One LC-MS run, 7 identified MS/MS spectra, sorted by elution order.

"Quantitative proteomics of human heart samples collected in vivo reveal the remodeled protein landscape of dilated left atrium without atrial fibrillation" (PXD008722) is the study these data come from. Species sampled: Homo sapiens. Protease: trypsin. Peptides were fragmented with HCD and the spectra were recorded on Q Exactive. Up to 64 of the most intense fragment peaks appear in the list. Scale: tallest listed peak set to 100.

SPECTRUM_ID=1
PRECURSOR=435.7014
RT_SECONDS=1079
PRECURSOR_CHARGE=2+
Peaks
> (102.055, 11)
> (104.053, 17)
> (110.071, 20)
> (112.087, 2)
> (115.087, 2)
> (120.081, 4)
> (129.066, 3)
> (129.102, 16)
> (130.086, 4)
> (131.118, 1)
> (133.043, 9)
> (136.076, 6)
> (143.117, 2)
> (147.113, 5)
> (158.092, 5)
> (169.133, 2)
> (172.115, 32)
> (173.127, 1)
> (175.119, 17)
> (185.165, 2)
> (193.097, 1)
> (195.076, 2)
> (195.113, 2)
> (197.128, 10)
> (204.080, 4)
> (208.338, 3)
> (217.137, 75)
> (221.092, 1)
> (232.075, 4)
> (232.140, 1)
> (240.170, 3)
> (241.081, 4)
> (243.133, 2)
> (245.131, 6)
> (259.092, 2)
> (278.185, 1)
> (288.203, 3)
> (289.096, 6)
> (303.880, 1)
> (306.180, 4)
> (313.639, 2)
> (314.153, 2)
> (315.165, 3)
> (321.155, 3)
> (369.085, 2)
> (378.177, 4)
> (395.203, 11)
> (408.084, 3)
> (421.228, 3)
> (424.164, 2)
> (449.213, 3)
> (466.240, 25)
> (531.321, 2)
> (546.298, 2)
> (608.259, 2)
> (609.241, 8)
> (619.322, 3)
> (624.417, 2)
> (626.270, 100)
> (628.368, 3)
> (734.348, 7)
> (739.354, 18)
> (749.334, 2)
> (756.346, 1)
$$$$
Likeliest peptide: MIC[Carbamidomethyl]AGYR (confidence 0.95) or MLC[Carbamidomethyl]AGYR (confidence 0.05)
The I/L forms fit the peaks equally well.
Peak assignments for the first candidate: {"imm. M": 104.053, "imm. R-NH3": 112.087, "int AG": 129.066, "imm. C(cam)": 133.043, "imm. Y": 136.076, "y1-NH3+": 158.092, "y1+": 175.119, "int GY-CO": 193.097, "int C[Carbamidomethyl]A-CO": 204.080, "a2+": 217.137, "int GY": 221.092, "int C[Carbamidomethyl]A": 232.075, "b2+": 245.131, "int C[Carbamidomethyl]AG": 289.096, "y5++": 313.639, "y2-NH3+": 321.155, "y3-NH3+": 378.177, "y3+": 395.203, "y4-NH3+": 449.213, "y4+": 466.240, "y5-NH3+": 609.241, "y5+": 626.270, "y6+": 739.354}

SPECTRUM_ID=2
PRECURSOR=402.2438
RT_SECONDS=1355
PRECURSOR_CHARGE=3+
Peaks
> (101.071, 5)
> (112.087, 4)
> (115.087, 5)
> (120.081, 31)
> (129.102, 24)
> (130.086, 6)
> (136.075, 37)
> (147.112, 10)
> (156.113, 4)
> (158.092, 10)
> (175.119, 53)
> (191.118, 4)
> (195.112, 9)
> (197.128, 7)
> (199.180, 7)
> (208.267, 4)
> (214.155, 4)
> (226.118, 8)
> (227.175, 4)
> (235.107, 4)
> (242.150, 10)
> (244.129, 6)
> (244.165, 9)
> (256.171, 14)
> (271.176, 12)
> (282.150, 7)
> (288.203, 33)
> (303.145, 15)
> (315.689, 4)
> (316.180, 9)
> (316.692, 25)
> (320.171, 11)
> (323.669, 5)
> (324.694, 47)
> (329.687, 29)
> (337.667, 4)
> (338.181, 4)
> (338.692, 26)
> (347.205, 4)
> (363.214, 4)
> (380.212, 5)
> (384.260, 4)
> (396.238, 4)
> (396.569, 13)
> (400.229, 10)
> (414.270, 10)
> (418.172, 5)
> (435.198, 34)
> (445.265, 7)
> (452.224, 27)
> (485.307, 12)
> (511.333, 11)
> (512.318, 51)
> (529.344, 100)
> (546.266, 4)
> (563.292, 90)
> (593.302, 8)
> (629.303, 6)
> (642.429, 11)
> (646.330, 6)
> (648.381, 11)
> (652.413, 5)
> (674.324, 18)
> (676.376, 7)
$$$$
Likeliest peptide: YRDKIQLLR (confidence 0.99)
Peak assignments: {"imm. Q": 101.071, "imm. R-NH3": 112.087, "imm. Y": 136.075, "y1-NH3+": 158.092, "y1+": 175.119, "int LL-CO": 199.180, "int IQ-CO": 214.155, "int LL": 227.175, "int IQ": 242.150, "int DK": 244.129, "y2-NH3+": 271.176, "b4++": 282.150, "y2+": 288.203, "b2-NH3+": 303.145, "b2+": 320.171, "b5-H2O++": 329.687, "b5++": 338.692, "y3-NH3+": 384.260, "precursor-H2O+++": 396.238, "precursor-NH3+++": 396.569, "int RDK": 400.229, "b3-NH3+": 418.172, "b3+": 435.198, "y4-H2O+": 511.333, "y4-NH3+": 512.318, "y4+": 529.344, "b4-NH3+": 546.266, "b4+": 563.292, "y5+": 642.429, "a5+": 648.381, "b5+": 676.376}

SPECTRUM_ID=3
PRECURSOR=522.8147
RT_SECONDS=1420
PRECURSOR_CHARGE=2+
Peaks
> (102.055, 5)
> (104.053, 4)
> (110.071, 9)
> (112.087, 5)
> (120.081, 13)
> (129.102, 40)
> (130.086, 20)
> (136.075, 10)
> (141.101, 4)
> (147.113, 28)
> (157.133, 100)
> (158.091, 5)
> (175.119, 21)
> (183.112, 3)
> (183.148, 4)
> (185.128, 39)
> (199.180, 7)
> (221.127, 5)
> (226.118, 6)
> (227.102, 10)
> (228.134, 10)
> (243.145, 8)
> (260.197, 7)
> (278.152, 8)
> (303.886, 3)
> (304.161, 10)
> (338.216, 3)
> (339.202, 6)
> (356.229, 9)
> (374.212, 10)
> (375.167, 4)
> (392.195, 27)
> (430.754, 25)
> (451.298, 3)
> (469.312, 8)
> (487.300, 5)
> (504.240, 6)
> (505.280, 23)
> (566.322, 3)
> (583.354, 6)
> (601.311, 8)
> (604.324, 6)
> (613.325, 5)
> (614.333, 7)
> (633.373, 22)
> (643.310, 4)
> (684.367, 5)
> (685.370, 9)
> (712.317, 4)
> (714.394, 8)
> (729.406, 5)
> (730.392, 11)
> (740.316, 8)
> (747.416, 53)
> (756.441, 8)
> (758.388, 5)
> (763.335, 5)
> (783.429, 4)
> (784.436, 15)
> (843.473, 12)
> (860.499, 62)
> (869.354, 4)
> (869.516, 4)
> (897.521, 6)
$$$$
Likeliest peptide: AIINKINMK (confidence 0.99)
Peak assignments: {"imm. M": 104.053, "y1-H2O+": 129.102, "y1-NH3+": 130.086, "y1+": 147.113, "a2+": 157.133, "b2+": 185.128, "int IN": 228.134, "int NK": 243.145, "y2+": 278.152, "int INK": 356.229, "y6++": 374.212, "y3-NH3+": 375.167, "y3+": 392.195, "y7++": 430.754, "int IINK": 469.312, "y8++": 487.300, "y4+": 505.280, "y5+": 633.373, "y6-NH3+": 730.392, "y6+": 747.416, "y7-NH3+": 843.473, "y7+": 860.499}

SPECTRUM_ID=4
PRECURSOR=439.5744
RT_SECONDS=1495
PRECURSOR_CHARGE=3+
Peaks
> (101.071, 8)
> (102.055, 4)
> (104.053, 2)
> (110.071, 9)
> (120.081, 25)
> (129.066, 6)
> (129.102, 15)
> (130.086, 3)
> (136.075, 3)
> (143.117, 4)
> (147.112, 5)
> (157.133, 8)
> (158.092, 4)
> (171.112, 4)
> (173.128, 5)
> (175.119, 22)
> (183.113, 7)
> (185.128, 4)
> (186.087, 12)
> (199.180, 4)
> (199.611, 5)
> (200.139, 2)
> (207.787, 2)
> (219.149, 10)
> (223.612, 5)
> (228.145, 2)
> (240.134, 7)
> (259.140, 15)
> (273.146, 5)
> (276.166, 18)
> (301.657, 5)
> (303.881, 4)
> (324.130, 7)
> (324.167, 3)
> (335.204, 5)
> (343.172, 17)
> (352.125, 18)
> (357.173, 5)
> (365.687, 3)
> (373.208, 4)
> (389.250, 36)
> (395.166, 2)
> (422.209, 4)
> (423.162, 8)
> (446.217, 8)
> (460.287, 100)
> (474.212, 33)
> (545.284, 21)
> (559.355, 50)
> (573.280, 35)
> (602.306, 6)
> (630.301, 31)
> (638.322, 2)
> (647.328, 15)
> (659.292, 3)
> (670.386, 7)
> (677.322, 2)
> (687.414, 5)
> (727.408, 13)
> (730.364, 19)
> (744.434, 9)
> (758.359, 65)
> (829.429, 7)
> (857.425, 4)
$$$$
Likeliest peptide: ARDMVGQVAITR (confidence 0.99)
Peak assignments: {"imm. Q": 101.071, "imm. M": 104.053, "int VA-CO": 143.117, "int AI-CO": 157.133, "y1-NH3+": 158.092, "int VA": 171.112, "y1+": 175.119, "int AI": 185.128, "int GQ": 186.087, "b2+": 228.145, "y2-NH3+": 259.140, "y2+": 276.166, "y6-H2O++": 335.204, "b3+": 343.172, "y3+": 389.250, "a4+": 446.217, "y4+": 460.287, "b4+": 474.212, "y10++": 545.284, "y5+": 559.355, "b5+": 573.280, "a6+": 602.306, "b6+": 630.301, "y6-NH3+": 670.386, "y6+": 687.414, "y7-NH3+": 727.408, "a7+": 730.364, "y7+": 744.434, "b7+": 758.359, "a8+": 829.429, "b8+": 857.425}

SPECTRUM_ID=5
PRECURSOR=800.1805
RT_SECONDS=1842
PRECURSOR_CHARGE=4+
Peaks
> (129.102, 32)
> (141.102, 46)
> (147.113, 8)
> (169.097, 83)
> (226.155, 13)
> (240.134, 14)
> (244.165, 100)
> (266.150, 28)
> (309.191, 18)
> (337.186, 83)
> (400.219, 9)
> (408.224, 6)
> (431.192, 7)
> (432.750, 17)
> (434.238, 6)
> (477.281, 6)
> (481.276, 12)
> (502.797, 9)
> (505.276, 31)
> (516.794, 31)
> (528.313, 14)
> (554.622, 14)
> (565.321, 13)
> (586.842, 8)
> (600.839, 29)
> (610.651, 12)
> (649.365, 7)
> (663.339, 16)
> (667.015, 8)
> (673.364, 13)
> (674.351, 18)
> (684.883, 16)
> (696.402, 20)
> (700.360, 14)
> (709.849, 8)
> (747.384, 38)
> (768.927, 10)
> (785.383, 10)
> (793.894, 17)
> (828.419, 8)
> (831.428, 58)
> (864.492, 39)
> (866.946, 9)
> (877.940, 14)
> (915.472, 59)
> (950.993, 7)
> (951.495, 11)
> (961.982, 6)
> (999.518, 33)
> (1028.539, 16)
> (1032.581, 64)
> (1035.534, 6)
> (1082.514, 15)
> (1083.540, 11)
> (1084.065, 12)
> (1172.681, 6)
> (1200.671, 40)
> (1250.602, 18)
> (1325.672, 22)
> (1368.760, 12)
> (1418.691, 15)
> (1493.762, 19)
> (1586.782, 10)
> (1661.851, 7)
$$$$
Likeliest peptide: KEAAKPAPAPAPAPAPAPAPAPEAPKEPAFDPK (confidence 0.99)
Peak assignments: {"y1-H2O+": 129.102, "int PA-CO": 141.102, "y1+": 147.113, "int PA": 169.097, "y2-H2O+": 226.155, "b2-H2O+": 240.134, "y2+": 244.165, "int PAP": 266.150, "int PAPA": 337.186, "b4+": 400.219, "int PAFD": 431.192, "b9++": 432.750, "int PAPAP": 434.238, "b10++": 481.276, "int PAPAPA": 505.276, "b11++": 516.794, "b5+": 528.313, "y16+++": 554.622, "b12++": 565.321, "b13++": 600.839, "y18+++": 610.651, "b14++": 649.365, "y12++": 663.339, "y6+": 674.351, "b15++": 684.883, "b7+": 696.402, "y14++": 747.384, "b17++": 768.927, "y7-H2O+": 785.383, "y16++": 831.428, "b9+": 864.492, "y17++": 866.946, "y18++": 915.472, "y19++": 950.993, "y19++ 13C": 951.495, "y20++": 999.518, "y9+": 1028.539, "b11+": 1032.581, "a13+": 1172.681, "b13+": 1200.671, "y12+": 1325.672, "b15+": 1368.760, "y14+": 1493.762, "y16+": 1661.851}

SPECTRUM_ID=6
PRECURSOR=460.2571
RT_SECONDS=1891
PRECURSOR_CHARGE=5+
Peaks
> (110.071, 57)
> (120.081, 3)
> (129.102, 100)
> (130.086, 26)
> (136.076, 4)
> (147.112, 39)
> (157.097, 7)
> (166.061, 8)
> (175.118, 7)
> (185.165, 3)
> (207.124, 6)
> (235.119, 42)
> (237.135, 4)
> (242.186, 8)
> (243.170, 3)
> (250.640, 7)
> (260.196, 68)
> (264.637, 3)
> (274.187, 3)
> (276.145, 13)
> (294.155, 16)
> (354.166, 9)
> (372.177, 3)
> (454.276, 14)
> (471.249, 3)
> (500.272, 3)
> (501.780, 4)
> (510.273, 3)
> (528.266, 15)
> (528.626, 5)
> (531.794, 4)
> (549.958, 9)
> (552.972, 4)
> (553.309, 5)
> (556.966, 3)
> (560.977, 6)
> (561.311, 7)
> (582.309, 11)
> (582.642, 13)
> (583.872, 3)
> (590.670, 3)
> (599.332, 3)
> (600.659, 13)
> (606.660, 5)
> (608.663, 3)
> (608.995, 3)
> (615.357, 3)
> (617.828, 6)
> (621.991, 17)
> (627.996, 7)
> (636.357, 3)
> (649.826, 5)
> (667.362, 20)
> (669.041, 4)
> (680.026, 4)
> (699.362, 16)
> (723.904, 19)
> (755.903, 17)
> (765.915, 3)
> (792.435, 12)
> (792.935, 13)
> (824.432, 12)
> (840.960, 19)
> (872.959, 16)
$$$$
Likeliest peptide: GVHPHIVEM[Oxidation]DRRPGIIVDLK (confidence 0.90)
Peak assignments: {"imm. H": 110.071, "a2+": 129.102, "y1-NH3+": 130.086, "y1+": 147.112, "b2+": 157.097, "int HP-CO": 207.124, "int HP": 235.119, "int VH": 237.135, "y2-H2O+": 242.186, "y2-NH3+": 243.170, "y2+": 260.196, "b5++": 264.637, "b3-H2O+": 276.145, "b3+": 294.155, "int HPH": 372.177, "int VHPH": 471.249, "a5+": 500.272, "b5+": 528.266, "y14+++": 552.972, "y14+++ 13C": 553.309, "y10++": 583.872, "y15+++": 590.670, "b16+++": 608.663, "b16+++ 13C": 608.995, "y16+++": 636.357, "b18+++": 680.026}

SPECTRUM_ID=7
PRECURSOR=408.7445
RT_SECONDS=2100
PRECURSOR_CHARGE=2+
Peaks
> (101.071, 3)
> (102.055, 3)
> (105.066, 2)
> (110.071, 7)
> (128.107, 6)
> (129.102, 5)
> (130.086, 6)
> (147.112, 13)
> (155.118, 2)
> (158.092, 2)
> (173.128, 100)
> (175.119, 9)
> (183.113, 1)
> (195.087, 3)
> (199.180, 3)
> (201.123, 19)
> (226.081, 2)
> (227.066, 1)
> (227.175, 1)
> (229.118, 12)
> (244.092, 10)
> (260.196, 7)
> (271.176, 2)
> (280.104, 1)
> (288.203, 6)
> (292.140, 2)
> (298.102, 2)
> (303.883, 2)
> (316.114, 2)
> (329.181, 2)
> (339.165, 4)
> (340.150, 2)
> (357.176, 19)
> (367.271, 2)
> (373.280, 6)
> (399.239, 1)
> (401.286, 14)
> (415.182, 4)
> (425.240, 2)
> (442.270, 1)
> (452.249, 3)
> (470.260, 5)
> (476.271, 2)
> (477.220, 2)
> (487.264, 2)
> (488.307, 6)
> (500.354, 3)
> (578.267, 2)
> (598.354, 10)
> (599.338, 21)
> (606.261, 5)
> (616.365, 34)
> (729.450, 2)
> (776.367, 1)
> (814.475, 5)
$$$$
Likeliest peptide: SIQDLIK (confidence 0.99)
Peak assignments: {"imm. Q": 101.071, "y1-H2O+": 129.102, "y1-NH3+": 130.086, "y1+": 147.112, "a2+": 173.128, "b2-H2O+": 183.113, "int LI-CO": 199.180, "b2+": 201.123, "int LI": 227.175, "int DL": 229.118, "int QD": 244.092, "y2+": 260.196, "b3+": 329.181, "int IQD": 357.176, "y3+": 373.280, "int IQDL": 470.260, "y4+": 488.307, "y5-H2O+": 598.354, "y5-NH3+": 599.338, "y5+": 616.365, "y6+": 729.450}